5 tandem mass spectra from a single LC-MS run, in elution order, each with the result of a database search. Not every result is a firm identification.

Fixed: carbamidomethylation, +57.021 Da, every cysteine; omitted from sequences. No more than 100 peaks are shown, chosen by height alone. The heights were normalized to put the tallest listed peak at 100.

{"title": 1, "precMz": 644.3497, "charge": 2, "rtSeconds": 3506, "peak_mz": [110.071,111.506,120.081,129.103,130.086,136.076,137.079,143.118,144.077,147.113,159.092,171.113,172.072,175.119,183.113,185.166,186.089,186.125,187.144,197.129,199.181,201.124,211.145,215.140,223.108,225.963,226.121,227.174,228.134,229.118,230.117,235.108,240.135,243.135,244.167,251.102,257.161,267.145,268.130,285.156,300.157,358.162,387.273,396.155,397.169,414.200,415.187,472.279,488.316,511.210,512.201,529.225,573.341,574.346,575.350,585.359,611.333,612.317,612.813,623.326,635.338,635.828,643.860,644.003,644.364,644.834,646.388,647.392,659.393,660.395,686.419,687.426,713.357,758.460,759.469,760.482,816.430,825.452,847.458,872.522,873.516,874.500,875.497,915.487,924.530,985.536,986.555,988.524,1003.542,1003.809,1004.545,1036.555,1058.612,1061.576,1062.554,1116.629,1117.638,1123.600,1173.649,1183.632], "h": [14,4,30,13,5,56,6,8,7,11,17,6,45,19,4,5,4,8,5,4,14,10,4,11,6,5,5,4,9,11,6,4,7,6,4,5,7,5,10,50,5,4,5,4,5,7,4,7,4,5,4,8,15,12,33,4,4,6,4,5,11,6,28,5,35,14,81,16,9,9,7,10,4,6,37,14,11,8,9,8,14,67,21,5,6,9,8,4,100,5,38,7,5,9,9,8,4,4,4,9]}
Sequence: NGLEDIASTLVR
P(correct): 99%
Fragment annotation: int(GL-CO) (143.118), a2 (144.077), int(GL) (171.113), b2 (172.072), y1 (175.119), int(TL-CO) (187.144), int(TL-H2O) (197.129), int(DI-CO) (201.124), int(TL) (215.140), int(DI) (229.118), int(LE) (243.135), a3 (257.161), b3-H2O (267.145), b3-NH3 (268.130), b3 (285.156), int(GLE) (300.157), int(LED) (358.162), y3 (387.273), b4-NH3 (397.169), b4 (414.200), y4 (488.316), b5-H2O (511.210), b5-NH3 (512.201), b5 (529.225), y5 (575.350), prec-H2O 2+ (635.338), prec-NH3 2+ (635.828), y6 (646.388), y6 isotope (647.392), y7 (759.469), y8 (874.500), y8 isotope (875.497), y9-H2O (985.536), y9 (1003.542), y9 isotope (1004.545), y10 (1116.629), y10 isotope (1117.638), y11 (1173.649)

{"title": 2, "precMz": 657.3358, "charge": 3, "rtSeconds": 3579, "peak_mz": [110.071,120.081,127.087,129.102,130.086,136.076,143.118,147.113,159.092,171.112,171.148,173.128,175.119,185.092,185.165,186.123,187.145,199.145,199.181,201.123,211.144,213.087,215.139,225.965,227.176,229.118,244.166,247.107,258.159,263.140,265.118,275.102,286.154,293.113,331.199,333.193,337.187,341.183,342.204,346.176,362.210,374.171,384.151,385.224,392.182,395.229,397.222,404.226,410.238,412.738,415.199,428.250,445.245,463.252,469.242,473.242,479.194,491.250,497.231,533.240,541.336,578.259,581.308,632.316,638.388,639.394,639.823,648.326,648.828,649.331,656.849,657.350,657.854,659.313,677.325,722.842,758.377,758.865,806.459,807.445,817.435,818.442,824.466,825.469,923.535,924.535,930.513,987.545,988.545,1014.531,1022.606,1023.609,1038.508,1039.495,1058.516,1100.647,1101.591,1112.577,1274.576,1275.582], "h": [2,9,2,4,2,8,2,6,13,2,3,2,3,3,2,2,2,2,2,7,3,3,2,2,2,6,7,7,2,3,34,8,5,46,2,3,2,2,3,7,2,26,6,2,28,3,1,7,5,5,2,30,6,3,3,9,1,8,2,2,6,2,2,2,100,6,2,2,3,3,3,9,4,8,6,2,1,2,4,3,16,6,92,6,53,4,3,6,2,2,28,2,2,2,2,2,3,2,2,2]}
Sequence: DILLAAVSEDSTMAQIHR
P(correct): 90%
Fragment annotation: immonium H (110.071), y1 (175.119), a2 (201.123), b2 (229.118), b3 (342.204), y13 2+ (722.842), y14 2+ (758.377), y9 (1058.516), y11 (1274.576), y11 isotope (1275.582)
Likely also present: EYVVWPLPSPK, charge 2, m/z 657.86; its peaks: y1 (147.113), y2 (244.166), b2 (293.113), y3 (331.199), b3 (392.182), y4 (428.250), b4 (491.250), y5 (541.336), y6 (638.388), b5 (677.325), y7 (824.466), y8 (923.535), y9 (1022.606)

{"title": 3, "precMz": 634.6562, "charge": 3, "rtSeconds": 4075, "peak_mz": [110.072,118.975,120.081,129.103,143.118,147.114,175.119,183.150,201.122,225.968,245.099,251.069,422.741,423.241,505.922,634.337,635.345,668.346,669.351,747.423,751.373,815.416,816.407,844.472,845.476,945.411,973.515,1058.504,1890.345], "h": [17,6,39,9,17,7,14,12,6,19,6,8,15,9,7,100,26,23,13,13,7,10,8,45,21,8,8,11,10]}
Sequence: IPM(+15.99)PVNFNEPISMLQR
P(correct): 45%
Also possible: IPM(+15.99)PVNFNEPLSMLQR [45%]
The I/L forms fit the peaks equally well.
Fragment annotation under the best match: immonium F (120.081), y1 (175.119), a2 (183.150), int(IS) (201.122), int(PM(+15.99)) (245.099), y7 2+ (422.741), y7 2+ isotope (423.241), b6 (668.346), b6 isotope (669.351), y6 (747.423), b7 (815.416), y7 (844.472), y7 isotope (845.476), y8 (973.515), b9 (1058.504)

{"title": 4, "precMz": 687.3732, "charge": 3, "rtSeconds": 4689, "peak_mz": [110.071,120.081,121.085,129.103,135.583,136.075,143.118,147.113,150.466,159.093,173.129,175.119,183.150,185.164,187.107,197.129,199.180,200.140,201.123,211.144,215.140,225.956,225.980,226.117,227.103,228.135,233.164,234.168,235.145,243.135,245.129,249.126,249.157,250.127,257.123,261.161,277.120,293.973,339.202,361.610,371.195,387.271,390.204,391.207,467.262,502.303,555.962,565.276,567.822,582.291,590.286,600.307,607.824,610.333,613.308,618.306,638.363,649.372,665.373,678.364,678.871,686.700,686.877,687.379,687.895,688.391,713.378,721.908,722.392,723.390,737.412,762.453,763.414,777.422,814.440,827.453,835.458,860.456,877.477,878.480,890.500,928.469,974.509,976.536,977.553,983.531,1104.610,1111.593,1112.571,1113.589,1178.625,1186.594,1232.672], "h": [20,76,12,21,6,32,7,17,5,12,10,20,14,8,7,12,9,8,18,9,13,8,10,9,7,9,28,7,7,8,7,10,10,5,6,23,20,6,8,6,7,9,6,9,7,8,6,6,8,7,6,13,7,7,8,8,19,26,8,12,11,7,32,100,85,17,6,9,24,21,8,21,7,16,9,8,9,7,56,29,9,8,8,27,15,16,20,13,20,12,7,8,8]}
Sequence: LSTSQTPLQQVDLFDLVR
P(correct): 99%
Fragment annotation: immonium F (120.081), immonium F isotope (121.085), a2 (173.129), y1 (175.119), b2 (201.123), y4-NH3 2+ (243.135), int(PLQ) (339.202), b4-H2O (371.195), y3 (387.271), int(PLQQ) (467.262), y4 (502.303), b6-H2O (600.307), y10-H2O 2+ (607.824), b6 (618.306), y5 (649.372), y12-NH3 2+ (713.378), y12 2+ (721.908), y6 (762.453), y13-H2O 2+ (763.414), y14-H2O 2+ (827.453), y7-NH3 (860.456), y7 (877.477), y7 isotope (878.480), y8 (976.536), y9 (1104.610), y10 (1232.672)

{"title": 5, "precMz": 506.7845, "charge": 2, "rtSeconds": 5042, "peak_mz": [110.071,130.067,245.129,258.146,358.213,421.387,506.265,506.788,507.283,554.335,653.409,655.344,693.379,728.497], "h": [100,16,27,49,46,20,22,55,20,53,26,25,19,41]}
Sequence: LMLLTHER
P(correct): 80%
Fragment annotation: immonium H (110.071), b2 (245.129), b3 (358.213), prec 2+ (506.788), b5-H2O (554.335), y5 (655.344)

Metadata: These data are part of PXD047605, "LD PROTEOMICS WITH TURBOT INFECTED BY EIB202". Derived from Scophthalmus maximus. Enzyme: trypsin. The instrument in this experiment was Q Exactive HF; ions were fragmented by HCD.